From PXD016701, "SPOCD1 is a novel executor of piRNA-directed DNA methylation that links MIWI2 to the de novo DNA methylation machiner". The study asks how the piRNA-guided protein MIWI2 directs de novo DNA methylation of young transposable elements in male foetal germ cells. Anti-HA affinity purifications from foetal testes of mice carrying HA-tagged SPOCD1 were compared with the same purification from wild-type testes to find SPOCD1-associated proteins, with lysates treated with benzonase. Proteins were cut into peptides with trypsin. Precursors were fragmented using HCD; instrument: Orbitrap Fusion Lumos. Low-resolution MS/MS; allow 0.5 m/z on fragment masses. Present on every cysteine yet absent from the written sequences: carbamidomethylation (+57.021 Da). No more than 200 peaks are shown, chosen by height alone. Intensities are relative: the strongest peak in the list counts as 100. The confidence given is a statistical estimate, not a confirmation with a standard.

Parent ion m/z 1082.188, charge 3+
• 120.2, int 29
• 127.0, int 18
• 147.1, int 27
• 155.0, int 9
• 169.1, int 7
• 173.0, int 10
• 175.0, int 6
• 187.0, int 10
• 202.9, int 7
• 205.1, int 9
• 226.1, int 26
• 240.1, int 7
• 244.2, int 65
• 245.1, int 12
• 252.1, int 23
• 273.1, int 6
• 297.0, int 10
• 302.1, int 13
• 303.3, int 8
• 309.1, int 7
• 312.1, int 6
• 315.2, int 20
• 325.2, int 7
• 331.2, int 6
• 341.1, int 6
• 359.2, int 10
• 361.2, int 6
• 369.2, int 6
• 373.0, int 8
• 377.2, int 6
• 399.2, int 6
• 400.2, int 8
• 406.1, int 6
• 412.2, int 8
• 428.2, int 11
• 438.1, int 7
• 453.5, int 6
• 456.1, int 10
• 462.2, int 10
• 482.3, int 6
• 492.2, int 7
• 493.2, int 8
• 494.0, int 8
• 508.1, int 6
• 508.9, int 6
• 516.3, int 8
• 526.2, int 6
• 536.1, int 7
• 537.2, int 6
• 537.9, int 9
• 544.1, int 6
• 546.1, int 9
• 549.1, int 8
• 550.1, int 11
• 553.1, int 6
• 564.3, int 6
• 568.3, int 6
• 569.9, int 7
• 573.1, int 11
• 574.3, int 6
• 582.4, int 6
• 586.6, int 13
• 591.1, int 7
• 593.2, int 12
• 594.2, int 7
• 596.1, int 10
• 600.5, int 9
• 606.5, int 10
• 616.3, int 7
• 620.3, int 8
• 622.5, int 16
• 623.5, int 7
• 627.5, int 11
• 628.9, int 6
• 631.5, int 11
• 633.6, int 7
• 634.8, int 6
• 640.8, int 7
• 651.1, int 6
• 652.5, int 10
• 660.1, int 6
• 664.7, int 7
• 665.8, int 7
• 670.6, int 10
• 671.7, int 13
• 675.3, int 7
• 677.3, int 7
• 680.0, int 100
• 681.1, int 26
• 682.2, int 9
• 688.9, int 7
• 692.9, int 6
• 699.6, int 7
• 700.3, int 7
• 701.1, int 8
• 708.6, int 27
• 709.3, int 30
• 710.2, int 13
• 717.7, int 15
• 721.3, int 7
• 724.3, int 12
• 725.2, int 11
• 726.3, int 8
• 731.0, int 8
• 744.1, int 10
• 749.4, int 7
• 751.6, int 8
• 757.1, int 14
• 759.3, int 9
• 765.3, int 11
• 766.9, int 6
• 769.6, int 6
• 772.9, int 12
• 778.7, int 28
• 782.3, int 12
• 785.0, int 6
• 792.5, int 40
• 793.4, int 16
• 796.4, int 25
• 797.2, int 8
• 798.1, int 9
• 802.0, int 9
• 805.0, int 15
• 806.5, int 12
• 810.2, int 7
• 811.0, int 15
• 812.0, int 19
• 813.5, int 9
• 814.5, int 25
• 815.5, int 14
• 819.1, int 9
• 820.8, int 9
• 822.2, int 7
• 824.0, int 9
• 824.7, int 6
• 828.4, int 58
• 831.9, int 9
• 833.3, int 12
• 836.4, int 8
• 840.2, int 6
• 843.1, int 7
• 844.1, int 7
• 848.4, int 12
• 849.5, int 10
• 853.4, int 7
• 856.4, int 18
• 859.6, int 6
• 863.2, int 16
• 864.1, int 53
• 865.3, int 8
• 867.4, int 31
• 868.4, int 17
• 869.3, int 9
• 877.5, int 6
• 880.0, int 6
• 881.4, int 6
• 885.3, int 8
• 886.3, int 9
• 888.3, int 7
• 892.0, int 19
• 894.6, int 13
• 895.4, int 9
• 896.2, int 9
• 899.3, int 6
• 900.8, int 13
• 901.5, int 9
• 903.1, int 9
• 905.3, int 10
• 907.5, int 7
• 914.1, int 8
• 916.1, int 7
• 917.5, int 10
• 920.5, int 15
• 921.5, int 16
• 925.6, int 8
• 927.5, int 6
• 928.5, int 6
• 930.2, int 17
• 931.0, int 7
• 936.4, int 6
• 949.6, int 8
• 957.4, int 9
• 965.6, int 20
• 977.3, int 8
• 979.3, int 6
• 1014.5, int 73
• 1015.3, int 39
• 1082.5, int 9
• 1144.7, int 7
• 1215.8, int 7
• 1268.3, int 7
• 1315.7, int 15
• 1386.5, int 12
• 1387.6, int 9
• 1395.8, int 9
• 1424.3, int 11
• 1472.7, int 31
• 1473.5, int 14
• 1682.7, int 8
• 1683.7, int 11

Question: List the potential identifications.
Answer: FGPPGPGTQGRPAGVADGPAAATAEFASCSFAPK
Probability correct: 0.99

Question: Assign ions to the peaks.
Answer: 147.1 = y1 | 187.0 = b2-H2O | 205.1 = b2 | 226.1 = y2-H2O | 244.2 = y2 | 302.1 = b3 | 315.2 = y3 | 399.2 = b4 | 428.2 = a5 | 456.1 = b5 | 462.2 = y4 | 680.0 = b15-H2O²⁺ | 709.3 = y6 | 710.2 = y6 M+1 | 724.3 = b16²⁺ | 772.9 = b17-H2O²⁺ | 796.4 = y7 | 797.2 = y7 M+1 | 813.5 = y16²⁺ | 867.4 = y8 | 868.4 = y8 M+1 | 894.6 = b20²⁺ | 930.2 = b21²⁺ | 965.6 = b22²⁺ | 1014.5 = y9 | 1315.7 = y12 | 1682.7 = y17

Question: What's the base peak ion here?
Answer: m/z 680.0 is labelled b15-H2O²⁺, which refers to the first 15 residues (FGPPGPGTQGRPAGV), charge 2+ after loss of water.

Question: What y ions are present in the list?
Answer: y1, y2, y3, y4, y6, y7, y8, y9, y12, y16 and y17.

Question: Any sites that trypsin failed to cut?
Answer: None present.

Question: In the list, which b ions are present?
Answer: b2, b3, b4, b5, b16, b20, b21 and b22.